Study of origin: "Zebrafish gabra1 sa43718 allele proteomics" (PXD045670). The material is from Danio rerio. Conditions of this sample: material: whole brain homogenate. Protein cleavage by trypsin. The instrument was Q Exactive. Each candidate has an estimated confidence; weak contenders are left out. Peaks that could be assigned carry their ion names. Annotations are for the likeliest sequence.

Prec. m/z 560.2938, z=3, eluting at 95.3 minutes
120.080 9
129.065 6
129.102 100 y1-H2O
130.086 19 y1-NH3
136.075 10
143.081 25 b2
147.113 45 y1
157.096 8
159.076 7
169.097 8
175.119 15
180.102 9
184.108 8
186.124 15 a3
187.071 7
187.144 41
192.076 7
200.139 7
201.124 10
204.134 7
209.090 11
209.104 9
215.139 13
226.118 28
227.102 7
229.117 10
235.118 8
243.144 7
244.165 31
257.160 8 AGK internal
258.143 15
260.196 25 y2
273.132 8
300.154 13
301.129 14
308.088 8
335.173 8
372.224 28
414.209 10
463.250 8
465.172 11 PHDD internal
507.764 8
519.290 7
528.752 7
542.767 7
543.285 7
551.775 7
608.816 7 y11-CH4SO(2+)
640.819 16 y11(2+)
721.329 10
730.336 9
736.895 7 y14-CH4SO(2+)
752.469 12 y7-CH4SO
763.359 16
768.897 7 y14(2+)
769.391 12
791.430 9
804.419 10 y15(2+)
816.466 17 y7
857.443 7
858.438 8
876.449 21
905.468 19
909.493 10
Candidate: AAAGKPHDDPAM(ox)LQLK
Conf.: very likely, 90%
Modifications: oxidation on M12
Bond coverage: 6 of 15
Protein: Talin-1 isoform X1 (tln1, A0A8M2B1K5)
Organism: Danio rerio
Residues the ladder does not order: A3-K5, P6-D9, P10-Q14